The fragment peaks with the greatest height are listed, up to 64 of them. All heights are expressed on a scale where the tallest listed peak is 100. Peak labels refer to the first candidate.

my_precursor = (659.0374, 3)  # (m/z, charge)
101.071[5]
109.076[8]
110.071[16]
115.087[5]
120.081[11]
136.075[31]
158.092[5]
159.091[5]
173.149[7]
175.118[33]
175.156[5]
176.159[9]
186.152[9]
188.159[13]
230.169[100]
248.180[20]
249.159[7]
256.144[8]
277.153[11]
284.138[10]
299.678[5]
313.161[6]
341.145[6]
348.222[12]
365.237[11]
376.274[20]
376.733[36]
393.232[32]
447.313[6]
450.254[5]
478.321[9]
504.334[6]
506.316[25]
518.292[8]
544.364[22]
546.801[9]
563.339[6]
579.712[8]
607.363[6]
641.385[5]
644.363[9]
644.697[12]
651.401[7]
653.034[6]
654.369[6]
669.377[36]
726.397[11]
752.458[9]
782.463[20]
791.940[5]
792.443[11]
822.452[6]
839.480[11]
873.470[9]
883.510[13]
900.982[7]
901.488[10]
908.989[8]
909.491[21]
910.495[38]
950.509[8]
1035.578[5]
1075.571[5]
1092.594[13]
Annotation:
intact tag 230.169
b_3 669.377
y_1 175.118
b_1 393.232
imm Y 136.075
b_2 506.316
b_4 782.463
b_5 883.510
y_6 1092.594
y_3++ 348.222
a_1 365.237
y_9-H2O++ 726.397
y_6++ 546.801
a_2 478.321
prec-H2O+++ 653.034
y_10++ 791.940
y_6-NH3 1075.571
imm Q 101.071
y_1-NH3 158.092
a_3 641.385
Assignment: [TMT6plex]-YLYLTPQD[Carbamidomethyl]YK[TMT6plex]R (possible, 55%)
Precursor neutral mass: 1974.090 Da

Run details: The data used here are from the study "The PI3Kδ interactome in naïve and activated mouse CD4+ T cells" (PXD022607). Organism of origin: Mus musculus. Sample details: material: CD4+ T cell blasts; extract: streptavidin affinity purification; mixed: p110δ-AviTag vs control pull-down, unstimulated vs TCR-stimulated. Peptides were produced with trypsin as the protease. The peptide ions were fragmented by HCD; the mass spectrometer was Q Exactive Plus.